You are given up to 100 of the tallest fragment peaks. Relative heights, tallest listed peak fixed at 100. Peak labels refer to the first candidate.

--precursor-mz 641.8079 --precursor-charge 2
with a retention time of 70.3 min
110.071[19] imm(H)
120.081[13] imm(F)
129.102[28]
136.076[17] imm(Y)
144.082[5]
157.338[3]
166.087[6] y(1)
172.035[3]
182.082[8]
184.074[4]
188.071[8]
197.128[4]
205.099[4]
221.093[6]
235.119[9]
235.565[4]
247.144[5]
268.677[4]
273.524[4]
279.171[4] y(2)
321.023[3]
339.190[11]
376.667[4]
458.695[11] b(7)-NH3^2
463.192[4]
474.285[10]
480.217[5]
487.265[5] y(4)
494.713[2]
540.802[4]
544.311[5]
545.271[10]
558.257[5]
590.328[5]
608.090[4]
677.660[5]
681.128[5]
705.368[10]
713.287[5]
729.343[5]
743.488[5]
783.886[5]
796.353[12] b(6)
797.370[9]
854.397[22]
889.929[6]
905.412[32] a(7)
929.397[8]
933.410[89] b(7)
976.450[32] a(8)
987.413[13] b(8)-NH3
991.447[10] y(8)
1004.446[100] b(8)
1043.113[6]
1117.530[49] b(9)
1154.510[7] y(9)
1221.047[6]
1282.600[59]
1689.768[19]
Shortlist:
- KYMQMNHALF [0.99]
Molecular formula: C58H87N15O14S2; Precursor error: +1.1 ppm; Intensity explained: 55%; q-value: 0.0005; Source protein: 1-phosphatidylinositol 4,5-bisphosphate phosphodiesterase gamma-2 (PLCG2, P16885); Position in protein: 1019-1028; Organism: Homo sapiens; Observed mass: 1281.601 Da; Order not fixed by the main ion series: M3-N6

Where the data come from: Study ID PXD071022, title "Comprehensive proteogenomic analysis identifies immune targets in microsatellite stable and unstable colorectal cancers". The sample was taken from Homo sapiens. Experimental condition: material: primary tumor tissue (colon); clinical group: colorectal adenocarcinoma; extract: HLA class I peptides (W6/32 immunoprecipitation). The peptides under study were measured in the absence of a protease digestion step. Instrument of acquisition: Orbitrap Ascend.